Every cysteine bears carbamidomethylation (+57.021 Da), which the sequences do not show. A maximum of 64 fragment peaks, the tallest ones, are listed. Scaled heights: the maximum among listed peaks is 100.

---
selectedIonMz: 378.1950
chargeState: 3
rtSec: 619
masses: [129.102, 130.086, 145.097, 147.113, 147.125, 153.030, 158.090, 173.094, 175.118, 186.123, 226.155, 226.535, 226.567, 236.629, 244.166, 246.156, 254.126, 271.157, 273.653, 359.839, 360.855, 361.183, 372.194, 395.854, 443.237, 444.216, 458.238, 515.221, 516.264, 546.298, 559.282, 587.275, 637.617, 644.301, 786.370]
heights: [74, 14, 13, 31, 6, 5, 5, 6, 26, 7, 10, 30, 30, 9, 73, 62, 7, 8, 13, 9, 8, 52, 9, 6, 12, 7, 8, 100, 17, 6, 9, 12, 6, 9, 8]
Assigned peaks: 175.12 y1 +R, 246.16 y2 +A, 361.18 y3 +D, 546.30 y5 +GK, 273.65 y5^2+, 516.26 y9^2+, 173.09 b2 +TA, 458.24 b4 +RE, 587.28 b5 +E, 644.30 b6 +G, 444.22 b8^2+ +KD, 158.09 y1-NH3, 236.63 y4-NH3^2+, 786.37 y7-H2O, 145.10 a2, 559.28 a5, 372.19 parent-H2O^3+
Candidates, best first:
- TAREEGKDAR (prob. 0.99)
Formula: C44H77N17O18
Monoisotopic mass: 1131.5632 Da
Intensity explained: 38%
Bond coverage: 8 of 9
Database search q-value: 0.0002
Observed mass: 1131.563 Da
Stretches of unproven order: R3-E4

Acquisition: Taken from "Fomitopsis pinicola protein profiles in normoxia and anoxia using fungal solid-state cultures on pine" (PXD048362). Sample species: Fomitopsis pinicola. The protease used was trypsin. Data were collected on Orbitrap Exploris 480.